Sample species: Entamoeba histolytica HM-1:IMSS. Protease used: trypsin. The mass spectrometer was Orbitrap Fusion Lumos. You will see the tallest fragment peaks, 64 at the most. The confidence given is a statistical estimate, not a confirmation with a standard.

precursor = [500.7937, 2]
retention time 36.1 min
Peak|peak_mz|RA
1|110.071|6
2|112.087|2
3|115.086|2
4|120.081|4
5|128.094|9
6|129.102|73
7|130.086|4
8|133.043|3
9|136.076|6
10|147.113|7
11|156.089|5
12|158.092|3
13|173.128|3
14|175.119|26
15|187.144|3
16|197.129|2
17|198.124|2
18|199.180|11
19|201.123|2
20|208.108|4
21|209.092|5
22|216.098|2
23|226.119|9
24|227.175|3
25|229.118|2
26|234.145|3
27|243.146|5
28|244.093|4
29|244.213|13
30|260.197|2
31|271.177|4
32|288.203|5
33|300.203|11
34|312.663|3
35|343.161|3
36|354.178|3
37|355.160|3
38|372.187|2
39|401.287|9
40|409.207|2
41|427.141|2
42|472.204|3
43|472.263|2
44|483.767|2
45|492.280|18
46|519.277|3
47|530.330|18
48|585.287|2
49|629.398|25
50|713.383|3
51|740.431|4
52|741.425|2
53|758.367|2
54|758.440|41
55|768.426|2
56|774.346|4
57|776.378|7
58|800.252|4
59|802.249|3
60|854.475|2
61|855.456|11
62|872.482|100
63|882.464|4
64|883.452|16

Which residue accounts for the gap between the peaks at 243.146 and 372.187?
gap=129.041; residue=glutamate (E); residue mass=129.043

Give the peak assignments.
112.087 imm R-NH3; 158.092 y1-NH3; 175.119 y1; 199.180 LI-CO internal; 201.123 EV-CO internal; 216.098 NE-CO internal; 226.119 b2-NH3; 227.175 LI internal; 229.118 EV internal; 243.146 b2; 244.093 NE internal; 271.177 y2-NH3; 288.203 y2; 343.161 NEV internal; 354.178 b3-H2O; 355.160 b3-NH3; 372.187 b3; 401.287 y3; 472.204 NEVE internal; 492.280 parent-NH3(2+); 530.330 y4; 629.398 y5; 713.383 b6; 740.431 y6-H2O; 758.440 y6; 854.475 y7-H2O; 855.456 y7-NH3; 872.482 y7

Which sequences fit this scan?
KNEVELIR (high, 99%)